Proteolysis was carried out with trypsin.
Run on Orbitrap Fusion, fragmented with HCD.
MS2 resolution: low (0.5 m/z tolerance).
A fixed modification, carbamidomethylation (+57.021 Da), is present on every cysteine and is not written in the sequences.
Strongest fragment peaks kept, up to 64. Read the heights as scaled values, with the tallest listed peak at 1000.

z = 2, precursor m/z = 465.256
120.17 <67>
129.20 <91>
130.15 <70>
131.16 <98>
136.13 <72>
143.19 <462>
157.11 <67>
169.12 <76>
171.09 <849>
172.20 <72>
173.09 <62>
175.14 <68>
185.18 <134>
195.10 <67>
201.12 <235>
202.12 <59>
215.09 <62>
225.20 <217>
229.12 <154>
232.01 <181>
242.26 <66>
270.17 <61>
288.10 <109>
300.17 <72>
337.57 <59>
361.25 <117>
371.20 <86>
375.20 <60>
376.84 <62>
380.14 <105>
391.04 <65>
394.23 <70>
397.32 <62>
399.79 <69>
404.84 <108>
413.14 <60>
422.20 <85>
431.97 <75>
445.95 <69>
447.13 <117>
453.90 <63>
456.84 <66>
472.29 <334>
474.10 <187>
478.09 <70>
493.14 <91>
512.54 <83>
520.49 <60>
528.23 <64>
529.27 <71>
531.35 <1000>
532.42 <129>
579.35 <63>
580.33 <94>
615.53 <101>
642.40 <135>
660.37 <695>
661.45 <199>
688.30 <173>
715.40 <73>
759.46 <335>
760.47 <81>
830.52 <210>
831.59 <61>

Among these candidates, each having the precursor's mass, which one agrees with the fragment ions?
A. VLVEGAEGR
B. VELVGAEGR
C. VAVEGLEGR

C, which is VAVEGLEGR. The counts of b and y ions that match are 5 for A, 6 for B and 11 for C.

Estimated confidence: near certain, 99%
Fragment assignments:
a2+: 143.19
y1-H2O+: 157.11
b2+: 171.09
y1+: 175.14
y2-NH3+: 215.09
a3+: 242.26
b3+: 270.17
y3+: 361.25
y7-H2O++ or a4+: 371.20
y5+: 531.35
y5+ iso1: 532.42
y6-H2O+: 642.40
y6+: 660.37
y6+ iso1: 661.45
y7+: 759.46
y7+ iso1: 760.47
y8+: 830.52
y8+ iso1: 831.59